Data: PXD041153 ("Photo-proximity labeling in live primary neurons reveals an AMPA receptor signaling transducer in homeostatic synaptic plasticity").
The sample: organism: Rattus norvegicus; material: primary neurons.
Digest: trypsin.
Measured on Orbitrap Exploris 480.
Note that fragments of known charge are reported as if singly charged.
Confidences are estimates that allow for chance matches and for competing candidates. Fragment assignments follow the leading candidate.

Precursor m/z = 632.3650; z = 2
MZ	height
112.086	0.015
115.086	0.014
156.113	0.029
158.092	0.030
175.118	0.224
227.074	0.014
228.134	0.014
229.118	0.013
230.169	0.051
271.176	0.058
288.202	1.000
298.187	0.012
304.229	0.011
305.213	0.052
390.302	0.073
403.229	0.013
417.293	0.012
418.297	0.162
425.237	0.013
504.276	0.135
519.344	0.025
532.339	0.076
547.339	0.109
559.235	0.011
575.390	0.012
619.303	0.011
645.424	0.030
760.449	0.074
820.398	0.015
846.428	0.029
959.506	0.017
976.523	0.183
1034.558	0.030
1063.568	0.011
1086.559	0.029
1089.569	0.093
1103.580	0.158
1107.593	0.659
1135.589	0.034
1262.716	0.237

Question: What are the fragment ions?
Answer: 288.202 is y(2) | 175.118 is y(1) | 976.523 is b(6) | 418.297 is b(1) | 504.276 is y(4) | 532.339 is b(2) | 760.449 is b(4) | 390.302 is a(1) | 271.176 is y(2)-NH3 | 305.213 is intact tag | 158.092 is y(1)-NH3 | 645.424 is b(3) | 846.428 is y(7) | 959.506 is b(6)-NH3 | 112.086 is R-NH3 immonium | 228.134 is int(NI) | 403.229 is y(3) | 229.118 is int(ID) | 619.303 is y(5)

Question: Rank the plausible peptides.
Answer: [+304.2071]-INIDTDIR, almost certain

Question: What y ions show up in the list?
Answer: y1, y2, y3, y4, y5 and y7.

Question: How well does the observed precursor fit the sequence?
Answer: Taking 632.3650 as the calculated m/z, the error equals 0.0 ppm.

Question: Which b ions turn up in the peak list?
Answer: b1, b2, b3, b4 and b6.

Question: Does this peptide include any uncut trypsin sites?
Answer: None.